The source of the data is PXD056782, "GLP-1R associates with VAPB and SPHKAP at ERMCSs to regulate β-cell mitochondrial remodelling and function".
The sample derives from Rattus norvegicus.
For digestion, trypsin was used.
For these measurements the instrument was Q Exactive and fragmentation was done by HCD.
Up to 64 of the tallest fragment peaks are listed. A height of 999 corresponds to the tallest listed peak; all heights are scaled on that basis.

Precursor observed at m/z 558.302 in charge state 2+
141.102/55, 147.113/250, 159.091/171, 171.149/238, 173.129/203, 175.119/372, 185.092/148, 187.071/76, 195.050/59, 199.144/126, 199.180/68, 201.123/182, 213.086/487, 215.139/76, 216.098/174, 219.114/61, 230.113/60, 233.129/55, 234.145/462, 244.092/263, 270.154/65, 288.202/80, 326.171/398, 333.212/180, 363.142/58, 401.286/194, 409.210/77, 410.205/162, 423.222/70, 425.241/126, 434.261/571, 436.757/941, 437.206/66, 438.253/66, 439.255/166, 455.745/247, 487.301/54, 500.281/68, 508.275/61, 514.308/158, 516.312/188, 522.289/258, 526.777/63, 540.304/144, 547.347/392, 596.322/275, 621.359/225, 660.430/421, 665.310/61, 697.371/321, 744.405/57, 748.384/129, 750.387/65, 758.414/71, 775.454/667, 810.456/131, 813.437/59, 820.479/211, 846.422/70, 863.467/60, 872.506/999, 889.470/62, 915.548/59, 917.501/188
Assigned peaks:
* 147.113 = y1+
* 234.145 = y2+
* 333.212 = y3+
* 434.261 = y4+
* 547.347 = y5+
* 660.430 = y6+
* 775.454 = y7+
* 872.506 = y8+
* 436.757 = y8++
* 244.092 = b3+
* 216.098 = a3+
* 173.129 = int. TV-CO
* 185.092 = int. PD-CO
* 187.071 = int. GE
* 201.123 = int. TV
* 213.086 = int. PD
* 215.139 = int. LT
* 326.171 = int. PDL
* 439.255 = int. PDLL
* 540.304 = int. PDLLT
Ranking: {"GGEPDLLTVSK": "99%"}
Mods: none
Chemical formula: C48H82N12O18
Cleavages seen: 8 of 10
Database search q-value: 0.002
Source protein: Nucleolar GTP-binding protein 2 (Gnl2, F7ENI9)
Residues: 435-445
Protein's organism: Rattus norvegicus
Observed mass: 1114.589 Da
Residues the ladder does not order: G1-E3